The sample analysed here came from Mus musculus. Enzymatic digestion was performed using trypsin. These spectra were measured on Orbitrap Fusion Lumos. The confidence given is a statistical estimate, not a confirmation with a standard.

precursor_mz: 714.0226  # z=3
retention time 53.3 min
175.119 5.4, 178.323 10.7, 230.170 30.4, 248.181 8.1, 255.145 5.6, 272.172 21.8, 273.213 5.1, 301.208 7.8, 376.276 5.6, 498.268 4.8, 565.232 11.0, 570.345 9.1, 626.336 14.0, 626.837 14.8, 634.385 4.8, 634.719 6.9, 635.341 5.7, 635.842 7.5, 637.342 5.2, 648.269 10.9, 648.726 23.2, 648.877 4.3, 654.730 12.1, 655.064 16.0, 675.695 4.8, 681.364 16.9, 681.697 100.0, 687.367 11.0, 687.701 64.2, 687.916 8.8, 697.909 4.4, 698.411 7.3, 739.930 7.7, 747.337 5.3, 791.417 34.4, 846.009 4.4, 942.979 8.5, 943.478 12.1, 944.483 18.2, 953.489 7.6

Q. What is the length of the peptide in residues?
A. 15 residues.

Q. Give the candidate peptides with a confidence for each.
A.
1. [TMT6plex]-AC[Methylthio]DT[Phospho]VFK[TMT6plex]PGPPGNPR (0.99)

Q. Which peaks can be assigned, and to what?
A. 791.417 y8; 230.170 cleaved tag; 272.172 y2; 681.364 parent-H3PO4^3+; 626.837 b7-H3PO4^2+ 13C; 626.336 b7-H3PO4^2+; 565.232 b3; 648.269 b4-H3PO4; 301.208 b1; 698.411 y11^2+ 13C; 255.145 y2-NH3; 175.119 y1; 747.337 b5-H3PO4; 637.342 y6; 273.213 a1; 697.909 y11^2+

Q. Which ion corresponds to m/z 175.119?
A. The identity of the m/z 175.119 peak is y1: the last residue (R), charge 1+.

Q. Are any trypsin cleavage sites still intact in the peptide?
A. Missed cleavages: none.

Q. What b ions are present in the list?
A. b1 and b3.

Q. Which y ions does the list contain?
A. y1, y2, y6, y8 and y11.